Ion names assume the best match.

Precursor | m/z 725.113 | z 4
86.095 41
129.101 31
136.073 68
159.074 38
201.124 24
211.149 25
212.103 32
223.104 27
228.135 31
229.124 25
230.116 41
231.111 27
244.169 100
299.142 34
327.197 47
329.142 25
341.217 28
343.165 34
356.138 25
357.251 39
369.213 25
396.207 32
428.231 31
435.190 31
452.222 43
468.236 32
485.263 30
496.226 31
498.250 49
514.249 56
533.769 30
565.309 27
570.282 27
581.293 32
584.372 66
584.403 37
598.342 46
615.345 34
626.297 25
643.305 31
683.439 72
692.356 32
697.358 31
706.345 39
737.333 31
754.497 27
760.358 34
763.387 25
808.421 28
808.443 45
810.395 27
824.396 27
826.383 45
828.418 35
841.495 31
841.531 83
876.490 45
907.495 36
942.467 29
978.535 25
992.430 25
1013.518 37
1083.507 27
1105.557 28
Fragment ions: 244.169 (y2), 357.251 (y3), 584.372 (y5), 683.439 (y6), 754.497 (y7), 841.531 (y8), 159.074 (b2), 230.116 (b3), 212.103 (b3-H2O), 299.142 (b4-H2O), 86.095 (imm L/I), 136.073 (imm Y)
Likeliest peptide: TGASYYGEQTLHYIATNGESAVVQLPK (confidence 90%)
Matched intensity: 28% | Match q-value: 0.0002 | Protein: Eukaryotic translation initiation factor 2A (EIF2A, Q9BY44) | Species: Homo sapiens | Precursor neutral mass: 2896.423 Da

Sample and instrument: The origin of the sample is Homo sapiens. Sample conditions: material: induced pluripotent stem cells; strain: 32R1-P32. The proteins underwent trypsin digestion. The measurements were made on TripleTOF 5600.